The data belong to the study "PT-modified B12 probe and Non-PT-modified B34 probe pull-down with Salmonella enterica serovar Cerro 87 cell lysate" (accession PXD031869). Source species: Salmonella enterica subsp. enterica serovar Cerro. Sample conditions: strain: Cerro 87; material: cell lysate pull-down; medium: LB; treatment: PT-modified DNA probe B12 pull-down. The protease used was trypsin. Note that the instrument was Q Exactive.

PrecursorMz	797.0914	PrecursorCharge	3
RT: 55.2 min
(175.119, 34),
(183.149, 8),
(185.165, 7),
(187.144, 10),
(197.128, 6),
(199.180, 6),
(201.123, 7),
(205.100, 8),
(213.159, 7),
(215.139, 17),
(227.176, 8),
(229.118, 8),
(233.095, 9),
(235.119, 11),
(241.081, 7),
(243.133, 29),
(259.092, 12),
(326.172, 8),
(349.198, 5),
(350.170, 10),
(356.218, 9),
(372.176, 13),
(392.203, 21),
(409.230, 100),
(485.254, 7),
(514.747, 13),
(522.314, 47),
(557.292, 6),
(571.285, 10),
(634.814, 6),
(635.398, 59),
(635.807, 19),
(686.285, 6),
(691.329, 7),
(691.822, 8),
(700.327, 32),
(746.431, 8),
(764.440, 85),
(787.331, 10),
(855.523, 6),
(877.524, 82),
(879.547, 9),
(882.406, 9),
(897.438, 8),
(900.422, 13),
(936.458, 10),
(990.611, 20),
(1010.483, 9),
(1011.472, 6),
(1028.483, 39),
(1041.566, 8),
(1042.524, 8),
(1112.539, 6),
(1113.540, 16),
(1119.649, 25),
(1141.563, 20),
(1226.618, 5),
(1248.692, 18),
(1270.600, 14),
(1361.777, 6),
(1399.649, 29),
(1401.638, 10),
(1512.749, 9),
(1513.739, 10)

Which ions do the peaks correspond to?
y1: 175.119
int TL-CO: 187.144
int TL-H2O: 197.128
int IL-CO: 199.180
a2: 205.100
int TL: 215.139
int IL: 227.176
b2: 233.095
int PH: 235.119
int EE-H2O: 241.081
int IE: 243.133
int EE: 259.092
int EIL: 356.218
int IEE: 372.176
y3-NH3: 392.203
y3: 409.230
b9++: 514.747
y4: 522.314
b10++: 571.285
y5: 635.398
b11++: 635.807
b6: 686.285
b12-H2O++: 691.329
b12-NH3++: 691.822
b12++: 700.327
y6-H2O: 746.431
y6: 764.440
y7: 877.524
b8-H2O: 882.406
b8: 900.422
y8: 990.611
b9: 1028.483
y9: 1119.649
b10: 1141.563
y10: 1248.692
b11: 1270.600
y11: 1361.777
b12: 1399.649

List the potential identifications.
MTTNTHTLQIEEILELLPHR, probability 99%

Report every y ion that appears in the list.
y1, y3, y4, y5, y6, y7, y8, y9, y10 and y11.

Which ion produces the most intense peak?
The ion y3 gives the peak at m/z 409.230; it corresponds to the last 3 residues (PHR), charge 1+.

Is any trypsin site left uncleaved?
No missed sites.